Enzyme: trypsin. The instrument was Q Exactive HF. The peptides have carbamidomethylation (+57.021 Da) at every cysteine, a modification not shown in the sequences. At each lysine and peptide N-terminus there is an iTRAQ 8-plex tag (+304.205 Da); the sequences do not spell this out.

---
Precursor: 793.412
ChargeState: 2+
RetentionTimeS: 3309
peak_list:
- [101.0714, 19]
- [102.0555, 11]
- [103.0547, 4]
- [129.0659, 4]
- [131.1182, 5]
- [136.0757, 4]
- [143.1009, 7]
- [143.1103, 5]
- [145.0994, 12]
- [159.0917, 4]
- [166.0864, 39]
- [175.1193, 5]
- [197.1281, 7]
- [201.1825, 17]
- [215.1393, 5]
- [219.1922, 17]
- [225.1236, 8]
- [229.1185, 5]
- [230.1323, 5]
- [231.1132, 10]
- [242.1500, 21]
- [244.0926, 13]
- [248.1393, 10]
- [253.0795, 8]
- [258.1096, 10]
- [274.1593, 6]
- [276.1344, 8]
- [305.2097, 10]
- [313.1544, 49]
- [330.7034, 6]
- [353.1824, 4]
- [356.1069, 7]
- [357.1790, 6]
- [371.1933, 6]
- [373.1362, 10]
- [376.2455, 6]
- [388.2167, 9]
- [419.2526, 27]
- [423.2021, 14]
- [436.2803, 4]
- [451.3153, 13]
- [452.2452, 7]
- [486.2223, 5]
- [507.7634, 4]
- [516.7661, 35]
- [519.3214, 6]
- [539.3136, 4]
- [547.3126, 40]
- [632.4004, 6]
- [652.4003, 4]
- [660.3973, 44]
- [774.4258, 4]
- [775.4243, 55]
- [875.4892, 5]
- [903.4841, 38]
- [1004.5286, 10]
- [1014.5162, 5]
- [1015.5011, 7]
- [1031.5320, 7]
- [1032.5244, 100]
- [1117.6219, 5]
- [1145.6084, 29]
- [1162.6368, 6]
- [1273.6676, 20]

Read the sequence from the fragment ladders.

In neutral form, the 2+ precursor at m/z 793.412 has a mass of 1584.809 Da.

b series read N-terminus first; origin at a proton (1.007):
b1 419.2526: +418.2453 = N with the terminal +304.21
b2 547.3126: +128.0600 = Q
b3 660.3973: +113.0847 = L/I
b4 775.4243: +115.0270 = D
b5 903.4841: +128.0598 = Q
b6 1032.5244: +129.0403 = E
b7 1145.6084: +113.0840 = L/I
b8 1273.6676: +128.0592 = Q
The gap from the last b ion to the whole peptide (MH+, less water) is 294.14, which corresponds to a mass that would fit F + F

That gives NQLDQELQ[294.14 Da]; these steps do not settle the rest. Read L as L or I.

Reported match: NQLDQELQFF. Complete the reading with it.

The gap of 294.14 is FF, calculated 294.137.
Peptide mass: 1584.809 Da (calculated).

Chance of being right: 99%
Interpreted peaks: 101.0714 (immonium Q); 102.0555 (immonium E); 166.0864 (y1); 229.1185 (int. LD); 242.1500 (int. QL); 244.0926 (int. DQ); 248.1393 (int. QF-CO); 258.1096 (int. QE); 276.1344 (int. QF); 305.2097 (whole tag); 313.1544 (y2); 353.1824 (int. QEL-H2O); 357.1790 (int. QLD); 371.1933 (int. QEL); 373.1362 (int. DQE); 419.2526 (b1); 423.2021 (y3-H2O); 486.2223 (int. LDQE); 519.3214 (a2); 547.3126 (b2); 632.4004 (a3); 660.3973 (b3); 775.4243 (b4); 875.4892 (a5); 903.4841 (b5); 1004.5286 (a6); 1014.5162 (b6-H2O); 1015.5011 (b6-NH3); 1032.5244 (b6); 1145.6084 (b7); 1273.6676 (b8)